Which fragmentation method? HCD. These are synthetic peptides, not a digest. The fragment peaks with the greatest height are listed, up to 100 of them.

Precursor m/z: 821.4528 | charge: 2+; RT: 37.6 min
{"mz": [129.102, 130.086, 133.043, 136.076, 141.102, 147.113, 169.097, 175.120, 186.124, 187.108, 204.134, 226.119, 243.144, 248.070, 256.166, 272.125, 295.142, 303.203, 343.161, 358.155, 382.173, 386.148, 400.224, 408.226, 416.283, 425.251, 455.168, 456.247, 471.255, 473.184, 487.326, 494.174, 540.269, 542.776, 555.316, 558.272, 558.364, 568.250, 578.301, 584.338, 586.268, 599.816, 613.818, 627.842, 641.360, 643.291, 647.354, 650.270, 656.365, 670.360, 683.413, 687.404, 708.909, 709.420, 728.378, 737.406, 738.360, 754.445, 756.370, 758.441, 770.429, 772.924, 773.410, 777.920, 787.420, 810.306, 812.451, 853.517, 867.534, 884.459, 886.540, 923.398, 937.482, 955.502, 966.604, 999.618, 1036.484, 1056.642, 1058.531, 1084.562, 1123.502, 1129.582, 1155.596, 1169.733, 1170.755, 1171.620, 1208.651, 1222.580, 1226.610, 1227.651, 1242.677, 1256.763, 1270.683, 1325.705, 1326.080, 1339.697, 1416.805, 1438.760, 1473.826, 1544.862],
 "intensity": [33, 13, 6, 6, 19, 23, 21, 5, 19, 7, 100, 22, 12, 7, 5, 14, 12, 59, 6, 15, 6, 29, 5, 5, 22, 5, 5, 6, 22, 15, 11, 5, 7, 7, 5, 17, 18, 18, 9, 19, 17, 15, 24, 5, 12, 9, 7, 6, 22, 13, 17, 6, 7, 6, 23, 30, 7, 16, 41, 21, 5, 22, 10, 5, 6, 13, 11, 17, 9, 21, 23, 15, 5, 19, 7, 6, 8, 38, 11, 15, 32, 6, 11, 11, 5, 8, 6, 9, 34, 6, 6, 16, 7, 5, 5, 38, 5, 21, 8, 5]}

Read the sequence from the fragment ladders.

The precursor appears at m/z 821.4528 with charge 2+; its neutral mass is 1640.891 Da.

y series, C-terminal end first, starting from the mass of water plus a proton (19.018):
y1 147.113: +128.095 = K
y2 204.134: +57.021 = G
y3 303.203: +99.069 = V
y4 416.283: +113.080 = L/I
y5 487.326: +71.043 = A
y6 558.364: +71.038 = A
y7 687.404: +129.040 = E
y8 758.441: +71.037 = A
y9 886.540: +128.099 = K
y10 999.618: +113.078 = L/I
y11 1056.642: +57.024 = G
y12 1169.733: +113.091 = L/I
y13 1256.763: +87.030 = S
y14 1416.805: +160.042 = C(+57.02)
y15 1473.826: +57.021 = G
y16 1544.862: +71.036 = A
Final y -> MH+: 97.04 = P

b ions read from the N-terminal end; the starting point is a proton (1.007):
b2 169.097: +168.090 = possibly A + P (order not shown)
b3 226.119: +57.022 = G
b4 386.148: +160.029 = C(+57.02)
b5 473.184: +87.036 = S
b6 586.268: +113.084 = L/I
b7 643.291: +57.023 = G
b8 756.370: +113.079 = L/I
b9 884.459: +128.089 = K
b10 955.502: +71.043 = A
b11 1084.562: +129.060 = E
b12 1155.596: +71.034 = A

The peptide assignment is PAGC[Carbamidomethyl]SLGLKAEAALVGK, for which the calculated mass is 1640.892 Da. Telling L from I takes more than these masses.

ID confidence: near certain
Peak labels: 147.113: y1; 204.134: y2; 303.203: y3; 416.283: y4; 487.326: y5; 558.364: y6; 687.404: y7; 758.441: y8; 886.540: y9; 999.618: y10; 1056.642: y11; 1169.733: y12; 1256.763: y13; 1416.805: y14; 708.909: y14^2+; 1473.826: y15; 737.406: y15^2+; 1544.862: y16; 772.924: y16^2+; 169.097: b2; 226.119: b3; 386.148: b4; 473.184: b5; 586.268: b6; 643.291: b7; 756.370: b8; 884.459: b9; 955.502: b10; 1084.562: b11; 542.776: b11^2+; 1155.596: b12; 578.301: b12^2+; 1226.610: b13; 613.818: b13^2+; 1339.697: b14; 670.360: b14^2+; 1438.760: b15; 129.102: y1-18; 130.086: y1-17; 186.124: y2-18; 187.108: y2-17; 455.168: b5-18; 568.250: b6-18; 738.360: b8-18; 937.482: b10-18; 141.102: a2; 358.155: a4; 558.272: a6; 728.378: a8; 812.451: p-18^2+; 248.070: internal C[Carbamidomethyl]S; 256.166: internal AAL; 272.125: internal AEA; 343.161: internal AEAA; 133.043: imm C(cam)